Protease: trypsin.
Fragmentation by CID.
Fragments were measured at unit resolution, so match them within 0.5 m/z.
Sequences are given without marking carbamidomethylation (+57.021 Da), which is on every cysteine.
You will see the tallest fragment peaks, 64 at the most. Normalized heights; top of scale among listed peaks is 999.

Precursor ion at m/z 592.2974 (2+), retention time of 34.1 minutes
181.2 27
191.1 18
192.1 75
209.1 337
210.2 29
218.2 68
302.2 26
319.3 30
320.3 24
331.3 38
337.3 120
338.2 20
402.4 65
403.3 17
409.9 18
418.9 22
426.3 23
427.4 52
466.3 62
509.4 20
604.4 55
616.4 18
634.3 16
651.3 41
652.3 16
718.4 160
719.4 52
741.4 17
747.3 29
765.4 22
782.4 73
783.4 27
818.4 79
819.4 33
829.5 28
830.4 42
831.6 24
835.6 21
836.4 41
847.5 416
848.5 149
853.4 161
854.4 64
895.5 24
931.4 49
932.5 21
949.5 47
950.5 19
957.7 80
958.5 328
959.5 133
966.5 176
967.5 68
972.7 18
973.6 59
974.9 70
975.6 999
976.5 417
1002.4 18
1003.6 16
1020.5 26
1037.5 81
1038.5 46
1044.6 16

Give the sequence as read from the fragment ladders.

The precursor ion at m/z 592.2974 carries charge 2+, so its neutral mass is 1182.580 Da.

y series, read from the C-terminus, beginning at water plus a proton (19.018):
y2 218.2: +199.2 = a gap (could be A + K/Q, in either order)
y3 331.3: +113.1 = L/I
y4 402.4: +71.1 = A
y6 604.4: +202.0 = a gap (could be A + M, or D + S, or T + T, in either order)
y7 718.4: +114.0 = N
y8 847.5: +129.1 = E
y9 975.6: +128.1 = K/Q
Final y -> MH+: 208.0 = a gap (could be A + H, in either order)

b-ion series, N-terminus onward, starting at 1.007 (a proton):
b2 209.1: +208.1 = a gap (could be A + H, in either order)
b3 337.3: +128.2 = K/Q
b4 466.3: +129.0 = E
b6 651.3: +185.0 = a gap (could be A + N, or G + K/Q, in either order)
b7 782.4: +131.1 = M
b8 853.4: +71.0 = A
b9 966.5: +113.1 = L/I
b10 1037.5: +71.0 = A
Gap between the last b ion and the whole peptide (MH+, less water): 128.1 = K/Q

From b 651.3, y 604.4 and the neutral mass: 71.1 = A

Result: {208.1}(K/Q)ENAMALA(K/Q), incomplete where a mass is shown. Any L could be I.

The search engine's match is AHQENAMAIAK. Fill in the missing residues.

208.1 = AH (calculated 208.096)
Whole peptide: calculated 1182.582 Da, measured 1182.580.

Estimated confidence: 99%
Annotated peaks:
218.2 → y2
331.3 → y3
402.4 → y4
604.4 → y6
718.4 → y7
847.5 → y8
975.6 → y9
209.1 → b2
337.3 → b3
466.3 → b4
651.3 → b6
782.4 → b7
853.4 → b8
966.5 → b9
1037.5 → b10
829.5 → y8-H2O
830.4 → y8-NH3
958.5 → y9-NH3
191.1 → b2-H2O
319.3 → b3-H2O
634.3 → b6-NH3
765.4 → b7-NH3
836.4 → b8-NH3
949.5 → b9-NH3
1020.5 → b10-NH3
181.2 → a2
403.3 → y4 13C
652.3 → b6 13C
719.4 → y7 13C
783.4 → b7 13C
831.6 → y8-NH3 13C
848.5 → y8 13C
854.4 → b8 13C
950.5 → b9-NH3 13C
959.5 → y9-NH3 13C
967.5 → b9 13C
976.5 → y9 13C
1038.5 → b10 13C